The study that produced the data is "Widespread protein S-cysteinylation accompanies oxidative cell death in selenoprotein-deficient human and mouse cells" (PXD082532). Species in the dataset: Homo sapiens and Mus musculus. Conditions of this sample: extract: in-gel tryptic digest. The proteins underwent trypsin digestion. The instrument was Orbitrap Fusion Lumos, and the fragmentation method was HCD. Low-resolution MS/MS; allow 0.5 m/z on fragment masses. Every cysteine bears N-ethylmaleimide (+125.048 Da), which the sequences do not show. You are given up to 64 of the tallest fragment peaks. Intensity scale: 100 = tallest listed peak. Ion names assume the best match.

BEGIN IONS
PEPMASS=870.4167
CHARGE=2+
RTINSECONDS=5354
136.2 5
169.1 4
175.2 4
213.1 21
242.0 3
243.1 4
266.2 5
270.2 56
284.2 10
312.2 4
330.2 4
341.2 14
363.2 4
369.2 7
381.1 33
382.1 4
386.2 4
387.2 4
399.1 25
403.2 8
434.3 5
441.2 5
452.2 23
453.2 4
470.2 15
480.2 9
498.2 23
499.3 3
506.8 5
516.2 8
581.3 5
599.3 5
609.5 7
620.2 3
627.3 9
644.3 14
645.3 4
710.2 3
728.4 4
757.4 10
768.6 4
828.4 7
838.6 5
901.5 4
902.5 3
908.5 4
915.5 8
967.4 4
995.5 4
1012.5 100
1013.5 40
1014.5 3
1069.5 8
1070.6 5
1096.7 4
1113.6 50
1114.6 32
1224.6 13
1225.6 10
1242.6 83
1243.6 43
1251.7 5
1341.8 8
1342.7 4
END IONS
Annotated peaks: {"y8": 1012.5, "y10": 1242.6, "y9": 1113.6, "y10 M+1": 1243.6, "y8 M+1": 1013.5, "b4-H2O": 381.1, "y9 M+1": 1114.6, "b4": 399.1, "b5": 498.2, "a5": 470.2, "y4": 644.3, "b12": 1224.6, "y5": 757.4, "b3": 284.2, "b6": 627.3, "b5-H2O": 480.2, "y3": 516.2, "y2": 403.2, "y11": 1341.8, "y7": 915.5, "y6": 828.4, "a6": 599.3, "b3-H2O": 266.2, "y8(2+)": 506.8, "y1": 175.2, "y11 M+1": 1342.7, "b7": 728.4, "y8-NH3": 995.5, "y4 M+1": 645.3, "b2-H2O": 169.1, "y2-NH3": 386.2, "b7-H2O": 710.2}
Peptide call: [Acetyl]-SGPDVETPSAIQICR
Conf.: almost certain
Close rivals: nothing close
Elemental formula: C73H118N20O27S
Precursor mass error: -0.4 ppm
Share of listed intensity explained: 71%
Backbone bonds with an ion: 12 of 14
Observed mass: 1738.819 Da
Residues whose order the peaks leave open: S1-P3